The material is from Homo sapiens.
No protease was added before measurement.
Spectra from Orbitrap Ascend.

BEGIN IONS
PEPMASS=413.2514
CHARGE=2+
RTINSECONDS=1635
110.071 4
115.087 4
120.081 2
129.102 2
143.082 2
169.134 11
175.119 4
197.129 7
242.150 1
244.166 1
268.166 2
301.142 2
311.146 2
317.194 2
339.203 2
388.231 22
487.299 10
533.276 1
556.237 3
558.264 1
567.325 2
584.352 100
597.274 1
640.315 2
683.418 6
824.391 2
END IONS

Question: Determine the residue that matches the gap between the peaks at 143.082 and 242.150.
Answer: The step is 99.068; valine (V) has residue mass 99.068 and matches it.

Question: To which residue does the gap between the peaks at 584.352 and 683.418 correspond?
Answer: The distance between the peaks is 99.066, which fits the residue mass of valine (V), 99.068.

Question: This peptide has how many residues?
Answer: The peptide has 9 residues.

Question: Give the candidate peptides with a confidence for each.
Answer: {"AAVPVAAAR": "confident"}

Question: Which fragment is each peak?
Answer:
- 175.119: y1
- 317.194: y3
- 388.231: y4
- 487.299: y5
- 584.352: y6
- 683.418: y7
- 143.082: b2
- 242.150: b3
- 339.203: b4
- 567.325: y6-NH3
- 115.087: a2
- 169.134: int VP-CO
- 197.129: int VP
- 268.166: int AVP

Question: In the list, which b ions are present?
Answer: b2, b3 and b4.

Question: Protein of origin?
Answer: Cell cycle regulator of non-homologous end joining (CYREN, Q9BWK5), residues 38 to 46.

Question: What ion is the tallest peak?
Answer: That peak, m/z 584.352, is y6: the last 6 residues (PVAAAR), charge 1+.

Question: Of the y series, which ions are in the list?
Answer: y1, y3, y4, y5, y6 and y7.